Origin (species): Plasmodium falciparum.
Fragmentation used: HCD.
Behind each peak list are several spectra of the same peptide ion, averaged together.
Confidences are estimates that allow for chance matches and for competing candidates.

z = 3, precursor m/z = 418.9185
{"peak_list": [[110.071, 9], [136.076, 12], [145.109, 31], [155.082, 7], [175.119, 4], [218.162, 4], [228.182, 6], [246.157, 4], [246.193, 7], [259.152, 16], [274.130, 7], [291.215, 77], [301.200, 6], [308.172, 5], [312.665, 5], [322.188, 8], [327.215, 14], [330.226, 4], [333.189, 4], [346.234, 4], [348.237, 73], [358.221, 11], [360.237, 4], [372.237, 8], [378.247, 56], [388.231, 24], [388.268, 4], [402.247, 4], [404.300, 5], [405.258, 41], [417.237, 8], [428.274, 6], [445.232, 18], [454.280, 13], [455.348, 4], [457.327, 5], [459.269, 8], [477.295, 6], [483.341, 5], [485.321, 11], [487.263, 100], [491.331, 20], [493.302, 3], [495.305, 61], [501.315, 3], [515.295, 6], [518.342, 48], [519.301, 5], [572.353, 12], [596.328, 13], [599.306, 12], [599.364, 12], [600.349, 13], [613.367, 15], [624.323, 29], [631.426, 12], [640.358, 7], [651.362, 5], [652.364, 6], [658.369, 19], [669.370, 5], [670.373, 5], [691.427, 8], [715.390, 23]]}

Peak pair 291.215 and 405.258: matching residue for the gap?
Observed 114.043, residue mass 114.043, matched to asparagine (N).

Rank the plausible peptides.
(+144.10)-NVEHLLNK(+144.10), very high

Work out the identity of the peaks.
* 110.07 = Imm-H
* 145.11 = cleaved tag
* 259.15 = b1
* 291.22 = y1
* 312.67 = b4++
* 330.23 = a2
* 358.22 = b2
* 388.23 = y2-NH3
* 405.26 = y2
* 417.24 = b6-NH3++
* 459.27 = a3
* 487.26 = b3
* 501.32 = y3-NH3
* 518.34 = y3
* 596.33 = a4
* 624.32 = b4
* 631.43 = y4

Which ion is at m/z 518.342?
mz=518.342; ion=y3; description=the last 3 residues (LNK), charge 1+

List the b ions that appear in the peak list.
b1, b2, b3 and b4.

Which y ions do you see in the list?
y1, y2, y3 and y4.